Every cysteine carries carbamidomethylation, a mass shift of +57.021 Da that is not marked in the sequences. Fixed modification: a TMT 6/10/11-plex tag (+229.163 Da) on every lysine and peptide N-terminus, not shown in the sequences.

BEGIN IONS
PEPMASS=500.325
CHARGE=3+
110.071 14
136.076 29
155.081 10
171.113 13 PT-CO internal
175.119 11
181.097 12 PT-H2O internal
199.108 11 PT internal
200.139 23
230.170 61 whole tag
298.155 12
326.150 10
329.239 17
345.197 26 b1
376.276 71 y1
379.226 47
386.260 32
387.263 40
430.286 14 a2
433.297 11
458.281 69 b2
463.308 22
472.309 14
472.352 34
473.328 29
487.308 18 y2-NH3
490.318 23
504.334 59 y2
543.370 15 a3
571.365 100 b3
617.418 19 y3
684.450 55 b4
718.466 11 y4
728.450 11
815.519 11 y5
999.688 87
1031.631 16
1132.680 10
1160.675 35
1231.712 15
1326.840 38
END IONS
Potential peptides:
1) DLILPTIQK | 0.99
Modified residues: only the fixed ones | Molecular formula: C64[13C]8H125N13[15N]2O18 | Theoretical neutral mass: 1497.9536 Da | Matched intensity: 49% | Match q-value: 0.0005 | Source protein: Stalled ribosome sensor GCN1 (GCN1, Q92616) | Protein positions: 260-268

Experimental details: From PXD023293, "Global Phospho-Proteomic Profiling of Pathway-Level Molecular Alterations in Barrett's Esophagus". Organism of origin: Homo sapiens. The sample: material: esophageal biopsy; multiplexed: Barrett's esophagus, paired adjacent normal and non-Barrett's control biopsies. Digestion protease: trypsin. MS instrument: Q Exactive HF-X. Multiply charged fragments may be listed at their singly charged m/z, since the data were charge-deconvoluted.